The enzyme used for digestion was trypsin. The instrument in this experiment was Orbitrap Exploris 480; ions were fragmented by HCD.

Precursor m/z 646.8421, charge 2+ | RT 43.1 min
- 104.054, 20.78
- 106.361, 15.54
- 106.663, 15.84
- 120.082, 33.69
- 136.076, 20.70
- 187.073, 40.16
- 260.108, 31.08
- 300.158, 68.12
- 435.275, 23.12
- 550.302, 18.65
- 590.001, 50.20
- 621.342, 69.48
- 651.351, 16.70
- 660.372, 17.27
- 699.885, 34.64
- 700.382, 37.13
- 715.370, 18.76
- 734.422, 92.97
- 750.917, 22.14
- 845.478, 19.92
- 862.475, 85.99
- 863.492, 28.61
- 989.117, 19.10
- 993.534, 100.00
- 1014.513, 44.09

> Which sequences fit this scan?
GEIMQIADIFR 99%

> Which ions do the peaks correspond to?
104.054	Imm-M
120.082	Imm-F
187.073	b2
260.108	internal-MQ
300.158	b3
435.275	y3
550.302	y4
621.342	y5
734.422	y6
862.475	y7
993.534	y8

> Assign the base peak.
m/z 993.534 is assigned as y8, that is, the last 8 residues (MQIADIFR), charge 1+.

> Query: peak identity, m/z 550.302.
Assignment for m/z 550.302: y4, i.e. the last 4 residues (DIFR), charge 1+.

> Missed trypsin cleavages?
None present.

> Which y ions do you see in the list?
y3, y4, y5, y6, y7 and y8.